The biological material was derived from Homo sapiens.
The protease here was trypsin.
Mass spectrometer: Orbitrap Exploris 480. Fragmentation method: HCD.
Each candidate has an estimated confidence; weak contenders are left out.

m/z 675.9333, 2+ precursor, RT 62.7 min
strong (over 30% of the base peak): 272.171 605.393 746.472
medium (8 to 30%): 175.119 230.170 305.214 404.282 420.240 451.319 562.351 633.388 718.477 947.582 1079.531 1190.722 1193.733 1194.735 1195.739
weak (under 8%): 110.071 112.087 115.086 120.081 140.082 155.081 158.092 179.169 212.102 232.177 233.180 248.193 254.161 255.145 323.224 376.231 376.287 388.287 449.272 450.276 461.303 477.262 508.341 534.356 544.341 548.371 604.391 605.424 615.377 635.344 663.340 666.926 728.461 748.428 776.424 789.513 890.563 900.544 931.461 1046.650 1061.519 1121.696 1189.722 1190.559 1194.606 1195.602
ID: [+304.2071]-VGTALPGK[+304.2071] 99%
Modified residues: a TMTpro tag on the N-terminus and a TMTpro tag on K8 | Chemical formula: C49[13C]14H109N11[15N]4O16 | Precursor mass error: -0.5 ppm | Cleavages seen: 7 of 7 | Neutral mass: 1349.852 Da
Peak labels: y3 at 605.393, b5 at 746.472, b4 at 633.388, b1 at 404.282, y4 at 718.477, cleaved tag at 305.214, b3 at 562.351, y7 at 947.582, y1 at 451.319, a1 at 376.287, b2 at 461.303, b4-18 at 615.377, y2 at 508.341, y5 at 789.513, int PG at 155.081, y6 at 890.563, a3 at 534.356, prec-18(2+) at 666.926, b5-18 at 728.461, b7 at 900.544, b3-18 at 544.341